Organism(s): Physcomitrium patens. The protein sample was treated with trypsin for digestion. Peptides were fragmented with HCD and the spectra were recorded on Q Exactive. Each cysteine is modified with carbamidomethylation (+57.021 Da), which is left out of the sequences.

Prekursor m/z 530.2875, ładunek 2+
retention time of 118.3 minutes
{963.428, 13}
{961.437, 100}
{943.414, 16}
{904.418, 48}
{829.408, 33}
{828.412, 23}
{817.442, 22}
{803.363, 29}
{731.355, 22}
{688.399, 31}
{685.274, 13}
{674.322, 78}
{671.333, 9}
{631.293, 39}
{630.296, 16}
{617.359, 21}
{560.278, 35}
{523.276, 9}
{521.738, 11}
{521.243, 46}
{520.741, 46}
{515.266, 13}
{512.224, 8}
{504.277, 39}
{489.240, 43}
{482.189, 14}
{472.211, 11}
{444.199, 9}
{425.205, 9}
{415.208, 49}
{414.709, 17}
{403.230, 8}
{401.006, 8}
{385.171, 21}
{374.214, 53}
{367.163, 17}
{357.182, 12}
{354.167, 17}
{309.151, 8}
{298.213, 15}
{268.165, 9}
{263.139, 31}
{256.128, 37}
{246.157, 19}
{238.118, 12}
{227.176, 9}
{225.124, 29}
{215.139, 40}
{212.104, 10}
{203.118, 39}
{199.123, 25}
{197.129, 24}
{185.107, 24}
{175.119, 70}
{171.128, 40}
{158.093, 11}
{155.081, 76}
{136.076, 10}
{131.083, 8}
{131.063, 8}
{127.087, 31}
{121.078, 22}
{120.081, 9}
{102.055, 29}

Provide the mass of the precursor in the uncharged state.
The m/z less the proton mass (1.00728), all multiplied by 2, is 1058.560 Da.

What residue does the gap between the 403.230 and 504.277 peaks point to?
The residue matching the gap of 101.047 is threonine (T), residue mass 101.048.

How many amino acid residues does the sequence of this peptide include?
It contains 9 residues.

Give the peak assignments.
175.119 = y1+; 215.139 = a2+; 504.277 = y4+; 688.399 = y6+; 102.055 = a1+; 225.124 = b2-H2O+; 817.442 = y7+; 617.359 = y5+; 354.167 = b3-H2O+; 158.093 = y1-NH3+; 425.205 = b4-H2O+; 403.230 = y3+

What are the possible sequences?
ELEALTLDR
Confidence in the match: 99%
Not ruled out: none